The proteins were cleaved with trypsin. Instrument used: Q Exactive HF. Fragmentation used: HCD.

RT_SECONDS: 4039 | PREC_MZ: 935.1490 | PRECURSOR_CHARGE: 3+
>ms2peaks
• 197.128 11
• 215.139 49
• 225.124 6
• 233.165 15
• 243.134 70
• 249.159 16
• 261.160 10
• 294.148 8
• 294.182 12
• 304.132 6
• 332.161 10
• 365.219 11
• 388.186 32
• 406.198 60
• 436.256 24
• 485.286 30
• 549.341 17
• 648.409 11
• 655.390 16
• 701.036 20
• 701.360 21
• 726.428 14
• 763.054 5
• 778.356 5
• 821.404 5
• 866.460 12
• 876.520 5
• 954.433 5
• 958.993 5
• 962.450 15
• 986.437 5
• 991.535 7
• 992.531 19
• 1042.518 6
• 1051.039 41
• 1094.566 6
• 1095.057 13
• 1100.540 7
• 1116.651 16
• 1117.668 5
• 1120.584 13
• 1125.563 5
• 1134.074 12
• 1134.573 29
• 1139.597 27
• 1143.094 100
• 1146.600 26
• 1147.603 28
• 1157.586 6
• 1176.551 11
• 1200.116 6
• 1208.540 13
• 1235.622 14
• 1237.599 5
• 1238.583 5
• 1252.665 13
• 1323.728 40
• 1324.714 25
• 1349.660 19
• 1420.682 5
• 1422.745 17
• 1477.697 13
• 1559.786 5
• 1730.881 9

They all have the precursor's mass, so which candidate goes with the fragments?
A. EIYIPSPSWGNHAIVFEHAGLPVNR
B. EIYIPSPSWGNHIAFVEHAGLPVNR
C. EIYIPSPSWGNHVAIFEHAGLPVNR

C, EIYIPSPSWGNHVAIFEHAGLPVNR.

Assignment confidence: 0.99
Peak assignments: 197.13 is internal PV; 215.14 is a2; 225.12 is b2-H2O; 233.17 is internal IF-CO; 243.13 is b2; 261.16 is internal IF; 388.19 is b3-H2O; 406.20 is b3; 485.29 is y4; 655.39 is y6; 726.43 is y7; 958.99 is y17++; 962.45 is b17-NH3++; 992.53 is y9; 1042.52 is y19-NH3++; 1051.04 is y19++; 1094.57 is y20++; 1134.07 is y21-H2O++; 1134.57 is y21-NH3++; 1139.60 is y10; 1143.09 is y21++; 1200.12 is b22-NH3++; 1252.67 is y11; 1323.73 is y12; 1730.88 is y16
Likely co-fragmented peptide: MATSGANDEDEVVIAAFK/2 at m/z 934.44, with 294.18 is y2; 304.13 is b3; 365.22 is y3; 436.26 is y4; 549.34 is y5; 648.41 is y6; 876.52 is y8; 1120.58 is y10; 1235.62 is y11; 1349.66 is y12